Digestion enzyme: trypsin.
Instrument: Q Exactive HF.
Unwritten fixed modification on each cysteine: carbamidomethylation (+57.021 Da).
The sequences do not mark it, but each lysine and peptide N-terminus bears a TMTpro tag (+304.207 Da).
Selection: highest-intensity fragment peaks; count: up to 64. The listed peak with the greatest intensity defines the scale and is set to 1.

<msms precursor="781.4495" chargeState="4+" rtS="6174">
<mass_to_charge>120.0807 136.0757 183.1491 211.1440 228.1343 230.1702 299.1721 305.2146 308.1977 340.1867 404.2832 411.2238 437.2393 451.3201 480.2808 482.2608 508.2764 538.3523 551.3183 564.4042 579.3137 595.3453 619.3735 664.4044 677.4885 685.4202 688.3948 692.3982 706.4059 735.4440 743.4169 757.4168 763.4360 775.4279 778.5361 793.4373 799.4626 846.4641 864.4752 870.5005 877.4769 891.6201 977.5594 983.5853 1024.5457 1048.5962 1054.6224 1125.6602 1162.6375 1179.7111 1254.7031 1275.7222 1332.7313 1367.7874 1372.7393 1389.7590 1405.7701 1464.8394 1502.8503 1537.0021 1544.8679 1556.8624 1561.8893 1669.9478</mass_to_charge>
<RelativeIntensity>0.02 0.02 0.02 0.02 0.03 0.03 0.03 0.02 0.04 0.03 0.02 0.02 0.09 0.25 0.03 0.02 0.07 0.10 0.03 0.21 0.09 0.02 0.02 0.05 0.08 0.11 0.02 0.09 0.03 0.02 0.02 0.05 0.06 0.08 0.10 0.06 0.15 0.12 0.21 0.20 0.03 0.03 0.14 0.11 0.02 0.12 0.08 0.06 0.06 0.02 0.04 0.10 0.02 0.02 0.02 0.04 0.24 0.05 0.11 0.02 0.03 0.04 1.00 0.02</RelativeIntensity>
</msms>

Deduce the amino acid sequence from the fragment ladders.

Precursor at m/z 781.4495 and 4+, hence neutral mass 3121.769 Da.

y series, read from the C-terminus, beginning at water plus a proton (19.018):
y1 451.3201: +432.3023 = K(+304.21)
y2 564.4042: +113.0841 = L/I
y3 677.4885: +113.0843 = L/I
y4 778.5361: +101.0476 = T
y5 891.6201: +113.0840 = L/I
y(n) 1179.7111: +288.0910 = tentatively C(+57.02) + Q, order unknown
How far from the last y ion to MH+? 1943.07 = a gap of unknown composition

Start at 1.007 (a proton) and follow the b series from the N-terminus:
b1 404.2832: +403.2759 = V with the terminal +304.21
b3 619.3735: +215.0903 = tentatively N + T, or Q + S, order unknown
b4 706.4059: +87.0324 = S
b5 793.4373: +87.0314 = S
b6 864.4752: +71.0379 = A
b7 977.5594: +113.0842 = L/I
b8 1048.5962: +71.0368 = A
b9 1162.6375: +114.0413 = N
b10 1275.7222: +113.0847 = L/I
b11 1389.7590: +114.0368 = N
b12 1502.8503: +113.0913 = L/I

Across the two ladders, b 1502.8503 to the complement of y 1179.7111: 441.22 = a gap of unknown composition

Together the steps give V[gap 215.0903]SSALANLNL[gap 441.22][gap 288.0910]LTLLK, with each open stretch written as its mass. L is written for L/I.

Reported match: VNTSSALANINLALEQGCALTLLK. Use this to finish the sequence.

- NT: calculated 215.091, observed 215.0903
- ALEQ: calculated 441.222, observed 441.22
- GC(cam)A: calculated 288.089, observed 288.0910
The whole peptide comes to 3121.767 Da, against 3121.769 measured.

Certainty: secure, 99%
What each peak is: 1561.8893 -> p^2+; 451.3201 -> y1; 564.4042 -> y2; 864.4752 -> b6; 977.5594 -> b7; 1048.5962 -> b8; 846.4641 -> b6-H2O; 1502.8503 -> b12; 778.5361 -> y4; 1275.7222 -> b10; 677.4885 -> y3; 775.4279 -> b5-H2O; 1162.6375 -> b9; 793.4373 -> b5; 1556.8624 -> b13-NH3; 1389.7590 -> b11; 891.6201 -> y5; 706.4059 -> b4; 299.1721 -> internal LAN; 619.3735 -> b3; 305.2146 -> whole tag; 1372.7393 -> b11-NH3; 1669.9478 -> b14-NH3; 688.3948 -> b4-H2O; 1179.7111 -> y8; 404.2832 -> b1